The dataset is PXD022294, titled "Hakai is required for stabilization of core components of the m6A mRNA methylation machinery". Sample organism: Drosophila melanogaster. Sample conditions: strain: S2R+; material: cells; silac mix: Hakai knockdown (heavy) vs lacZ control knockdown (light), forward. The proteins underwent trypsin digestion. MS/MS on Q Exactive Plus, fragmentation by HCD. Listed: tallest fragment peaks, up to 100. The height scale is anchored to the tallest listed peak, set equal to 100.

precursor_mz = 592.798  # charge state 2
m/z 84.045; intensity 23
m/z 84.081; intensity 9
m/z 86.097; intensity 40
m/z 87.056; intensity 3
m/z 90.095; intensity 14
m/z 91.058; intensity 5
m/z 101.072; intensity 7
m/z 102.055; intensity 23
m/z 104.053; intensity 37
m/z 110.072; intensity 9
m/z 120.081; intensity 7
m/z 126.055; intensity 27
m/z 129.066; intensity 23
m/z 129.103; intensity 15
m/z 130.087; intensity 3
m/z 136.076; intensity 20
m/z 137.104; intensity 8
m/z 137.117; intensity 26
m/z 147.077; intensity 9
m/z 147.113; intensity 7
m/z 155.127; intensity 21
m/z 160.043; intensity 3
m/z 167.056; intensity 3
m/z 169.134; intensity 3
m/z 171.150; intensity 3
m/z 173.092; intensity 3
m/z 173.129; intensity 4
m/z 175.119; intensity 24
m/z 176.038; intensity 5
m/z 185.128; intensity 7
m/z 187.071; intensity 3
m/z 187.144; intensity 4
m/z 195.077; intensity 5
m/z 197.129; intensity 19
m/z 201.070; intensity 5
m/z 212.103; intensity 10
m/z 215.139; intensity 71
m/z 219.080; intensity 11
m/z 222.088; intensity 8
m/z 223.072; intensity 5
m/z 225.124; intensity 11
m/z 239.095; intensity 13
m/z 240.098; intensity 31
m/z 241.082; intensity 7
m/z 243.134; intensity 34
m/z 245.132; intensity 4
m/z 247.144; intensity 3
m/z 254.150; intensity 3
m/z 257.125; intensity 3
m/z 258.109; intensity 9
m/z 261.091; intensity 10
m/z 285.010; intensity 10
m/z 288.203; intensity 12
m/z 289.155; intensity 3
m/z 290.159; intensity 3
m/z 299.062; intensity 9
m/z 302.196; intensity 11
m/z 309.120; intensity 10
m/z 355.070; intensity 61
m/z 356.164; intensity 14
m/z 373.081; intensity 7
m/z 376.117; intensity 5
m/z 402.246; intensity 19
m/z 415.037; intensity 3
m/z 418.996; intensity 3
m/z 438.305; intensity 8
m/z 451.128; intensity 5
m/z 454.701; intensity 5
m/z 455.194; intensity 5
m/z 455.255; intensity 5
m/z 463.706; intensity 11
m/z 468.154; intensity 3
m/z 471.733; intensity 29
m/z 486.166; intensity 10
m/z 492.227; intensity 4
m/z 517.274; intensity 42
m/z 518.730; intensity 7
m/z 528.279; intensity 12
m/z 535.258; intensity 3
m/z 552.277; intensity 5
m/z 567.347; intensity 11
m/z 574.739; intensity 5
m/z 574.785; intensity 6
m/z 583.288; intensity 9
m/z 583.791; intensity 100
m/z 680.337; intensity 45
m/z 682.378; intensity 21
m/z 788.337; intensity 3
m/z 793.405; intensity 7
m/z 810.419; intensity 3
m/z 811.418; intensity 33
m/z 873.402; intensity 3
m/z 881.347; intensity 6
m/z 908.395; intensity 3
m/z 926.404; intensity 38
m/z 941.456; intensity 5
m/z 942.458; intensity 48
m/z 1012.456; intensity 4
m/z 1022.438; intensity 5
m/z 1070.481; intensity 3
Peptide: ELMEDEK(+8.01)FK(+8.01)
Est. probability: 0.99
Backbone bonds with an ion: 8 of 8
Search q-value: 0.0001
Measured neutral mass: 1183.581 Da
Stretches of unproven order: none
Annotated peaks:
y1: 155.127
y2: 302.196
y3: 438.305
y4: 567.347
y5: 682.378
y6: 811.418
y7: 942.458
y7^2: 471.733
y8^2: 528.279
b2: 243.134
y1-18: 137.117
y6-18: 793.405
b2-18: 225.124
b3-18: 356.164
b8-18: 1012.456
a1: 102.055
a2: 215.139
precursor-18^2: 583.791
int(LM): 245.132
int(ME): 261.091
int(MED): 376.117
imm. E-18: 84.045
imm. L/I: 86.097
imm. M: 104.053
imm. F: 120.081